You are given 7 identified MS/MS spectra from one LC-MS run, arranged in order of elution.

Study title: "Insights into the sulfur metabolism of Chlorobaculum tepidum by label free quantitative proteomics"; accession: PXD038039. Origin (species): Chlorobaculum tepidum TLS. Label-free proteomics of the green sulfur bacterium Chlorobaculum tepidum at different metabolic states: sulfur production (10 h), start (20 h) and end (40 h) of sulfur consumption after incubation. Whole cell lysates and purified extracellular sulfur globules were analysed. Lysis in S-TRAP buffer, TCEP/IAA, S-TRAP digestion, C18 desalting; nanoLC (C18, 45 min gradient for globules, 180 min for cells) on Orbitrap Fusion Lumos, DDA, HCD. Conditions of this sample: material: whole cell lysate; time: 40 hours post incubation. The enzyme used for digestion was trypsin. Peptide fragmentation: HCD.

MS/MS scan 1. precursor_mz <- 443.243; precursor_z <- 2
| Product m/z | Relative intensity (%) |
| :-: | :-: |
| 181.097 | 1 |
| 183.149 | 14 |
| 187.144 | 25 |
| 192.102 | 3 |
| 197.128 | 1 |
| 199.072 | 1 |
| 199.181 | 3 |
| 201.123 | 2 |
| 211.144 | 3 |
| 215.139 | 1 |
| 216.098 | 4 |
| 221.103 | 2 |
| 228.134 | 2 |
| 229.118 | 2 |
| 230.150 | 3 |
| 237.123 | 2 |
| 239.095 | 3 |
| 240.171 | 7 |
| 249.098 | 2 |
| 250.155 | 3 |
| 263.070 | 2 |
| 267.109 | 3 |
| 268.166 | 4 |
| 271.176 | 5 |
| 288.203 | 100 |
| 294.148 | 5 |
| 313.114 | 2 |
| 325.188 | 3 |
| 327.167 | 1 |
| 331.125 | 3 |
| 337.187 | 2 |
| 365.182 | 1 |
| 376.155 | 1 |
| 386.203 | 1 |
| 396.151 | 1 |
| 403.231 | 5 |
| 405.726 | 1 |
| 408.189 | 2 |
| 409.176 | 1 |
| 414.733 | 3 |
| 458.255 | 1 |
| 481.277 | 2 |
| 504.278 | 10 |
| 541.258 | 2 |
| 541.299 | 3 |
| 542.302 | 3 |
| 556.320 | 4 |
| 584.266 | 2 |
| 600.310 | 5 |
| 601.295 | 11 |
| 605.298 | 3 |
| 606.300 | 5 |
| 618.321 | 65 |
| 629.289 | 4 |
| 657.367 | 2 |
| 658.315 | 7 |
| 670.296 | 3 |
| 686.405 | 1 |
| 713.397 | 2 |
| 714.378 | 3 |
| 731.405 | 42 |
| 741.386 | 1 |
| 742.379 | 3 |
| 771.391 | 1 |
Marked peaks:
mz,ion
288.20,y2 +IR
403.23,y3 +D
504.28,y4 +T
618.32,y5 +N
731.41,y6 +I
414.73,y7²⁺ +P
268.17,b3 +GPI
271.18,y2-NH3
386.20,y3-NH3
600.31,y5-H2O
601.30,y5-NH3
713.40,y6-H2O
714.38,y6-NH3
405.73,y7-H2O²⁺
250.16,b3-H2O
365.18,b4-NH3
240.17,a3
183.15,int(PI-CO)
201.12,int(DI-CO)
211.14,int(PI)
216.10,int(NT)
228.13,int(IN)
229.12,int(DI)
313.11,int(NTD-H2O)
325.19,int(PIN)
331.13,int(NTD)
Interpretation: GPINTDIR, 99%
Elemental formula: C37H64N12O13; Backbone bonds with an ion: 6 of 7; Protein's organism: Chlorobaculum tepidum; Order not fixed by the main ion series: I7-R8

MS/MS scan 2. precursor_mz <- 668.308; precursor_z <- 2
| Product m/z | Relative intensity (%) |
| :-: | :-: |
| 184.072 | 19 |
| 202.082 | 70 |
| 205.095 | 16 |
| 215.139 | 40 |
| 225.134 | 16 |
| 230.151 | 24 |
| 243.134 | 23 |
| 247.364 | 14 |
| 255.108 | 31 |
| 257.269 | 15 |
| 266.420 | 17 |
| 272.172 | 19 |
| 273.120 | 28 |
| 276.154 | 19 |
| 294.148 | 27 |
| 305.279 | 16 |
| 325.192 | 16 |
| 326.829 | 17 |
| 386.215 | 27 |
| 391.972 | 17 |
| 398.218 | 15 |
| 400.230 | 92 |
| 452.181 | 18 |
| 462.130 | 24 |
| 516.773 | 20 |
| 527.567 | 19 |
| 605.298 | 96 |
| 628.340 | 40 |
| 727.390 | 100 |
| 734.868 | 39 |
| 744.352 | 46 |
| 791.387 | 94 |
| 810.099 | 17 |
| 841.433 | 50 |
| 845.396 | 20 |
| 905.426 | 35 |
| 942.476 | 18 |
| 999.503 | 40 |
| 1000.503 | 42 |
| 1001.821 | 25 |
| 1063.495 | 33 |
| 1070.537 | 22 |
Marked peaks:
mz,ion
400.23,y3 +PQR
791.39,y6 +PFM[Oxidation]
905.43,y7 +N
1063.50,y9 +GT
202.08,b2 +NS
273.12,b3 +A
727.39,y6-CH4SO
841.43,y7-CH4SO
942.48,y8-CH4SO
999.50,y9-CH4SO
1070.54,y10-CH4SO
184.07,b2-H2O
255.11,b3-H2O
1000.50,y9-CH4SO iso1
Interpretation: NSAGTNPFM[Oxidation]PQR, 90%
Elemental formula: C55H86N18O19S; Backbone bonds with an ion: 5 of 11; Protein's organism: Chlorobaculum tepidum; Order not fixed by the main ion series: N1-S2, G4-T5, P7-M9, P10-R12

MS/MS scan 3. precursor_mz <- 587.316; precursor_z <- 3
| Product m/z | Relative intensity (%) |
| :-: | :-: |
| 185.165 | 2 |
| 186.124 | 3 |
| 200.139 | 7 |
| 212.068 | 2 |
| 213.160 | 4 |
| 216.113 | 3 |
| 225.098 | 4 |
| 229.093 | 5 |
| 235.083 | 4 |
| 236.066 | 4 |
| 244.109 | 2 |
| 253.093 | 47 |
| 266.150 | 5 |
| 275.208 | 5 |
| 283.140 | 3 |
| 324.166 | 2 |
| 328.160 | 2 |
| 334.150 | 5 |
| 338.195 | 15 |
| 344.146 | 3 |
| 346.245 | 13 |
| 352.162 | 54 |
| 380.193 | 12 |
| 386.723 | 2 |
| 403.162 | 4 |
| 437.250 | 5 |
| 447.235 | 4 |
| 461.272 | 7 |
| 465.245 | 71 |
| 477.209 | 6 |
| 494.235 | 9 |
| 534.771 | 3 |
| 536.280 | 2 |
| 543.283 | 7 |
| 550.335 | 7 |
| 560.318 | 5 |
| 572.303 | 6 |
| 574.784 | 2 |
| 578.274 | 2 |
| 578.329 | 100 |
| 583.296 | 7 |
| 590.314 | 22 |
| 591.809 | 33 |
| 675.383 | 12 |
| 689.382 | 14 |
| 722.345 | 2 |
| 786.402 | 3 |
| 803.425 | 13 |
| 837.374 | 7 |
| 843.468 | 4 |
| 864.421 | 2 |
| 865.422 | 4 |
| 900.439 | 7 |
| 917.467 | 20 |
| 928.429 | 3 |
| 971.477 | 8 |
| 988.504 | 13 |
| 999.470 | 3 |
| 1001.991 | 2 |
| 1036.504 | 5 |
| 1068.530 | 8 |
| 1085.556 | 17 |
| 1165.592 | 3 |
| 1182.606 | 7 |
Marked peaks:
mz,ion
275.21,y2 +KK
346.25,y3 +A
461.27,y4 +D
590.31,y5 +E
689.38,y6 +V
803.43,y7 +N
917.47,y8 +N
988.50,y9 +A
1085.56,y10 +P
543.28,y10²⁺
1182.61,y11 +P
591.81,y11²⁺
253.09,b2 +DH
352.16,b3 +V
465.25,b4 +I
578.33,b5 +I
675.38,b6 +P
338.20,b6²⁺
386.72,b7²⁺ +P
843.47,b8 +A
536.28,b10²⁺ +NN
572.30,y5-H2O
786.40,y7-NH3
900.44,y8-NH3
971.48,y9-NH3
1068.53,y10-NH3
534.77,y10-NH3²⁺
1165.59,y11-NH3
583.30,y11-NH3²⁺
235.08,b2-H2O
334.15,b3-H2O
447.24,b4-H2O
560.32,b5-H2O
225.10,a2
324.17,a3
437.25,a4
550.34,a5
185.17,int(VI-CO)
200.14,int(AK)
213.16,int(VI)
229.09,int(NN)
266.15,int(PPA)
283.14,int(PAN)
328.16,int(NNV)
344.15,int(VED)
380.19,int(PPAN)
494.24,int(PPANN)
Interpretation: DHVIIPPANNVEDAKK, 99%
Elemental formula: C77H126N22O25; Backbone bonds with an ion: 13 of 15; Protein's organism: Chlorobaculum tepidum; Order not fixed by the main ion series: D1-H2

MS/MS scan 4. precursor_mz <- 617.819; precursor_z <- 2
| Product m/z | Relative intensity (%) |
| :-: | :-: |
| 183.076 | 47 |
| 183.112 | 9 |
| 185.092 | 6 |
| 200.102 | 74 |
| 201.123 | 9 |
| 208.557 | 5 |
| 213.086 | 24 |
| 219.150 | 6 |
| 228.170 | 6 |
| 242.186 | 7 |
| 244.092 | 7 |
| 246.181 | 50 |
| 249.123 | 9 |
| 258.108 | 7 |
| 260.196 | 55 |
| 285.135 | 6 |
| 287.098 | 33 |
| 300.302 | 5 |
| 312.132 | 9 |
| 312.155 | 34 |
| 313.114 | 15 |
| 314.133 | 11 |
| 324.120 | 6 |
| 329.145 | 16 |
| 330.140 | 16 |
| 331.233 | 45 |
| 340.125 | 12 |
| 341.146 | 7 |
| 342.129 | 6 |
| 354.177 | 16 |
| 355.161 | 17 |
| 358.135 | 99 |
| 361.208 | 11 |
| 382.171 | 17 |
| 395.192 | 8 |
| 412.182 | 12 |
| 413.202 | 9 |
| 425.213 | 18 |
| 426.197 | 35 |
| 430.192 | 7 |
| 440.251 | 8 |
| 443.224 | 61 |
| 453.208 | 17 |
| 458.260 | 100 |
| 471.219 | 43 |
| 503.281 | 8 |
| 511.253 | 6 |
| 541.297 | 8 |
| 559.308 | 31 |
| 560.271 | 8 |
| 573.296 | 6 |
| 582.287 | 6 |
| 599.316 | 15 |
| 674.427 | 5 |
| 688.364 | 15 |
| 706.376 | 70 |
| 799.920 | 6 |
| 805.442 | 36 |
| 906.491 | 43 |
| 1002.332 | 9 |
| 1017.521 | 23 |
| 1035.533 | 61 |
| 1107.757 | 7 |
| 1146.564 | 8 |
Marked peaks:
mz,ion
246.18,y2 +VK
361.21,y3 +D
458.26,y4 +P
559.31,y5 +T
706.38,y6 +F
805.44,y7 +V
906.49,y8 +T
1035.53,y9 +E
200.10,b2 +AQ
329.15,b3 +E
430.19,b4 +T
228.17,y2-H2O
440.25,y4-H2O
541.30,y5-H2O
688.36,y6-H2O
1017.52,y9-H2O
1146.56,y10-NH3
573.30,y10-H2O²⁺
183.08,b2-NH3
412.18,b4-H2O
511.25,b5-H2O
183.11,int(TV-H2O)
185.09,int(PD-CO)
201.12,int(TV)
213.09,int(PD)
249.12,int(FT)
258.11,int(QE)
312.16,int(PDV)
314.13,int(TPD)
413.20,int(TPDV)
Interpretation: AQETVFTPDVK, 99%
Elemental formula: C55H87N13O19; Backbone bonds with an ion: 8 of 10; Protein's organism: Chlorobaculum tepidum; Order not fixed by the main ion series: A1-Q2, V10-K11

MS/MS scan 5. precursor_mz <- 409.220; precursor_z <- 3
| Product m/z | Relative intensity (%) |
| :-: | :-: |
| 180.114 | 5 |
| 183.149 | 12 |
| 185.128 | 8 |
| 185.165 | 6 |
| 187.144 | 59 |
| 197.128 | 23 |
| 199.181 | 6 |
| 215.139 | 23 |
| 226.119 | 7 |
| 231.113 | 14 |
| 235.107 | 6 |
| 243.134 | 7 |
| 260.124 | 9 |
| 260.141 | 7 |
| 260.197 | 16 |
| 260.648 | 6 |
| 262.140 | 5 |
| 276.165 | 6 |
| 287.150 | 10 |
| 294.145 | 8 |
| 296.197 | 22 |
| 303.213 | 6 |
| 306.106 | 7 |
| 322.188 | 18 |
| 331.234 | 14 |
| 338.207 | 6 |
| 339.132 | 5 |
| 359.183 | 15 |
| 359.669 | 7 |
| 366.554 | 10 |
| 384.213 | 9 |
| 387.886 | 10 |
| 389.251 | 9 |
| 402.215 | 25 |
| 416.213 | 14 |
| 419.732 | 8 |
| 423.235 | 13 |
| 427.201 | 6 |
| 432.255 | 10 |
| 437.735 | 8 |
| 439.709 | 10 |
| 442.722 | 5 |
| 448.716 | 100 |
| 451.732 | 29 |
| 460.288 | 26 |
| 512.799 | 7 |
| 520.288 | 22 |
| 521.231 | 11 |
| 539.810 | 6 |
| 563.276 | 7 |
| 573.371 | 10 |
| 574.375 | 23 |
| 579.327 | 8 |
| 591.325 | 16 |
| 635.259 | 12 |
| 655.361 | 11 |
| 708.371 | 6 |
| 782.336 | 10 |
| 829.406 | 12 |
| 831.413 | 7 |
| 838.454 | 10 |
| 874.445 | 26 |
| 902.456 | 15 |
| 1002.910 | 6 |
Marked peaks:
mz,ion
260.20,y2 +LK
331.23,y3 +A
539.81,y9²⁺
782.34,b6
231.11,b2-CH4SO
831.41,b7-CH4SO
902.46,b8-CH4SO
387.89,parent-CH4SO³⁺
Interpretation: M[Oxidation]FRPM[Oxidation]SLALK, 90%
Elemental formula: C54H92N14O14S2; Backbone bonds with an ion: 4 of 9; Protein's organism: Chlorobaculum tepidum; Order not fixed by the main ion series: F2-S6, L9-K10

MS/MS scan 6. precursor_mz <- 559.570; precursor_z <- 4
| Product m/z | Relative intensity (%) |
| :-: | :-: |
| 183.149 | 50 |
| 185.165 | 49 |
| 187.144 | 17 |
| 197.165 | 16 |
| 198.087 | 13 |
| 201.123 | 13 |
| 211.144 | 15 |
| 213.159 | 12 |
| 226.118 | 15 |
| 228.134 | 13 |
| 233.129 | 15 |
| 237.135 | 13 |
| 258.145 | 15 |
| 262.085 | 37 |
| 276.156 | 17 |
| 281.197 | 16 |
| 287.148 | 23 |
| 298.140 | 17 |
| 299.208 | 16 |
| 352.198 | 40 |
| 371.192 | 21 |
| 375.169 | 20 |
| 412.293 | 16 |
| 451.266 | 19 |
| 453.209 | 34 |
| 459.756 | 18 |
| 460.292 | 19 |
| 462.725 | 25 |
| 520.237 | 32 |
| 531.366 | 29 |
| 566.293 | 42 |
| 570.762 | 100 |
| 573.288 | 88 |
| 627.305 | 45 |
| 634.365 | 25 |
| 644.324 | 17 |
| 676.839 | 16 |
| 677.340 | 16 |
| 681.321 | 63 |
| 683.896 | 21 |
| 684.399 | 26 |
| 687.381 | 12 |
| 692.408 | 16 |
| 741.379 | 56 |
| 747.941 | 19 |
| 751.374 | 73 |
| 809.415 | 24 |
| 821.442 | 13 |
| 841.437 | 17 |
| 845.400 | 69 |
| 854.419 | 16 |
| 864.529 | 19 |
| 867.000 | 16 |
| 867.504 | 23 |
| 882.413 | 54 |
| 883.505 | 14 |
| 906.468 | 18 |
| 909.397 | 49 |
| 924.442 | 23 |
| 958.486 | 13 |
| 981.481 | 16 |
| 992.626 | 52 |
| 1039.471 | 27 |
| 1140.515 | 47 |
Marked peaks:
mz,ion
276.16,y2 +EK
573.29,y5 +PAE
287.15,y5²⁺
644.32,y6 +A
741.38,y7 +P
371.19,y7²⁺
867.00,y16²⁺
262.09,b2 +M[Oxidation]N
375.17,b3 +L
634.37,b11²⁺
683.90,b12²⁺ +V
747.94,b13²⁺ +K
258.15,y2-H2O
198.09,b2-CH4SO
298.14,int(PAE)
684.40,b12²⁺ iso1
867.50,y16²⁺ iso1
Interpretation: M[Oxidation]NLKPLADRVIVKPAPAEEK, 90%
Elemental formula: C99H171N27O29S; Backbone bonds with an ion: 9 of 19; Protein's organism: Chlorobaculum tepidum; Order not fixed by the main ion series: M1-N2, P5-I11, P16-E18, E19-K20
Probably mixed in: TLHVGEGGMVITDDKDIYDR (4+, m/z 559.27): b3 352.20, b4 451.27, y3 453.21, y4 566.29, y5 681.32, b8 751.37, y6 809.42, b9 882.41, y7 924.44, b10 981.48, y8 1039.47, y9 1140.52

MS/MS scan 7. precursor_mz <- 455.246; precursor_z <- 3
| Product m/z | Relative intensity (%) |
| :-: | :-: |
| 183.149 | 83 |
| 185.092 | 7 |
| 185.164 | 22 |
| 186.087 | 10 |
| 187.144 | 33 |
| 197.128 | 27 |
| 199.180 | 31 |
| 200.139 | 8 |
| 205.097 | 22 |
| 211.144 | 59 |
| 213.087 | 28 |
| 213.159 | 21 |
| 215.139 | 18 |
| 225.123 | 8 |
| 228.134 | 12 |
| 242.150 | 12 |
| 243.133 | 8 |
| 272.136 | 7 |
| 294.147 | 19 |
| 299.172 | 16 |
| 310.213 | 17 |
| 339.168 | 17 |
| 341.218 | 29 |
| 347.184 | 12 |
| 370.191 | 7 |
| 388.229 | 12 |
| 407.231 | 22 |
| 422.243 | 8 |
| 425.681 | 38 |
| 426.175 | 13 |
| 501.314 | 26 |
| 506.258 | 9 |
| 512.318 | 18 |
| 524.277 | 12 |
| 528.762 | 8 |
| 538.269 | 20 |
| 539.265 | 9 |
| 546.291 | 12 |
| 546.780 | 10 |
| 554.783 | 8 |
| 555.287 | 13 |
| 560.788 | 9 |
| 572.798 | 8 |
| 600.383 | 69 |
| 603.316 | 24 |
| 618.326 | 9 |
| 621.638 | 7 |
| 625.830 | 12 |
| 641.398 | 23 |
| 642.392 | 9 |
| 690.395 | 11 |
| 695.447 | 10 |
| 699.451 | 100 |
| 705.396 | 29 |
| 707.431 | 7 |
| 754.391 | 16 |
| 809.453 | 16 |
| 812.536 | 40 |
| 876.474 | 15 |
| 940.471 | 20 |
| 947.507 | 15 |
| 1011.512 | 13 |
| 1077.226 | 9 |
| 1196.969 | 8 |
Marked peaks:
mz,ion
422.24,y3 +M[Oxidation]KK
754.39,y6 +ANF
940.47,y7 +W
1011.51,y8 +A
506.26,y8²⁺
554.78,y9²⁺ +P
370.19,y9³⁺
690.40,y6-CH4SO
876.47,y7-CH4SO
947.51,y8-CH4SO
Interpretation: AALPAWANFM[Oxidation]KK, 90%
Elemental formula: C64H98N16O15S; Backbone bonds with an ion: 5 of 11; Protein's organism: Chlorobaculum tepidum; Order not fixed by the main ion series: A1-L3, A7-F9, M10-K12